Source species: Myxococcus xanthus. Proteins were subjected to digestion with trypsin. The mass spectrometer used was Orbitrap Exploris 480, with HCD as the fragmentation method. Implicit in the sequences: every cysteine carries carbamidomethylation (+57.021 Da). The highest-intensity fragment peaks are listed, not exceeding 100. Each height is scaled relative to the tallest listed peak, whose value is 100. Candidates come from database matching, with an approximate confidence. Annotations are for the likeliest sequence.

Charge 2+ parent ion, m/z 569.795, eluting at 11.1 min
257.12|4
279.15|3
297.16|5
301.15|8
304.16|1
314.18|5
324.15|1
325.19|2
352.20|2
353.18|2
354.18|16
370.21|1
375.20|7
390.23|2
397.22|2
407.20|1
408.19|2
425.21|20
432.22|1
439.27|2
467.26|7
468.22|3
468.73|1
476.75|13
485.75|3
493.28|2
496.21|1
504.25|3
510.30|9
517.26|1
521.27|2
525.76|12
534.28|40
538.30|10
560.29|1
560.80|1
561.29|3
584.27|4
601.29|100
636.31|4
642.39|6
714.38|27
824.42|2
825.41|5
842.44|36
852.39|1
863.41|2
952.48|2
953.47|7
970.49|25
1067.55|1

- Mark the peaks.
  - 304.16: y2 +ER
- 375.20: y3 +A
- 504.25: y4 +E
- 601.29: y5 +P
- 301.15: y5 2+
- 714.38: y6 +I
- 842.44: y7 +Q
- 970.49: y8 +Q
- 485.75: y8 2+
- 1067.55: y9 +P
- 534.28: y9 2+
- 297.16: b3 +APQ
- 425.21: b4 +Q
- 538.30: b5 +I
- 584.27: y5-NH3
- 824.42: y7-H2O
- 825.41: y7-NH3
- 952.48: y8-H2O
- 953.47: y8-NH3
- 476.75: y8-H2O 2+
- 525.76: y9-NH3 2+
- 279.15: b3-H2O
- 407.20: b4-H2O
- 408.19: b4-NH3
- 521.27: b5-NH3
- 397.22: a4
- 510.30: a5
- 560.80: precursor-H2O 2+
- 561.29: precursor-NH3 2+
- 257.12: internal QQ
- 354.18: internal PQQ
- 370.21: internal QQI
- 467.26: internal PQQI

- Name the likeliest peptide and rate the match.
  #1 APQQIPEAER: 0.99

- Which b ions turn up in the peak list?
  b3, b4 and b5.

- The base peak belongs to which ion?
  It is y5 at m/z 601.29: the last 5 residues (PEAER), charge 1+.